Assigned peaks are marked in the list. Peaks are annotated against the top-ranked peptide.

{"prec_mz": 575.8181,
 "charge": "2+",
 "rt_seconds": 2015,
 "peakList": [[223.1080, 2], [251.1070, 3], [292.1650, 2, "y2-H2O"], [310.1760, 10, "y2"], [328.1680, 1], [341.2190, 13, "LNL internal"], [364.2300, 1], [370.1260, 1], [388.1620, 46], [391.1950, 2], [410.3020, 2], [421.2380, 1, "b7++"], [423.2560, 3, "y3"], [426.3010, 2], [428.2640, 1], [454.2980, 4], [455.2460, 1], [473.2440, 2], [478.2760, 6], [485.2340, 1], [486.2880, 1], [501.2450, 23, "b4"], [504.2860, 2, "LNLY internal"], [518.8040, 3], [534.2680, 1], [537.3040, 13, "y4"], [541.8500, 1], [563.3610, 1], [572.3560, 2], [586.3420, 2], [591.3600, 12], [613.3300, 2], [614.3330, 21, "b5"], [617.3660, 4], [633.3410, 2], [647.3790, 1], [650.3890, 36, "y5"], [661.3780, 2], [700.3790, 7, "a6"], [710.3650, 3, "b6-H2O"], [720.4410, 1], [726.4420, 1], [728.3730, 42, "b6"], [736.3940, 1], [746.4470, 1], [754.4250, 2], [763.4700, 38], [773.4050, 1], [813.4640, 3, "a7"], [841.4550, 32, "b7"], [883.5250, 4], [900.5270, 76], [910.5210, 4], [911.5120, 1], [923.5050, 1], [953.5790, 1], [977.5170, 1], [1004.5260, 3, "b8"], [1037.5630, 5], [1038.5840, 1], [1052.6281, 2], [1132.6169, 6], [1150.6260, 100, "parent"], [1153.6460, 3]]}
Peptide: TNRELNLYK
Est. probability: 98%
PTMs: none | Mass error: +6.4 ppm | Explained intensity: 54% | Bond coverage: 5 of 8 | Protein match: Transcriptional regulator, XRE family (Fjoh_3106, A5FF97) | Measured neutral mass: 1149.622 Da

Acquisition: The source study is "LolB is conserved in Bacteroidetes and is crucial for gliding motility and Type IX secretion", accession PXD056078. Organism of origin: Flavobacterium johnsoniae. Proteolytic enzyme: trypsin. Spectra were acquired on timsTOF Pro.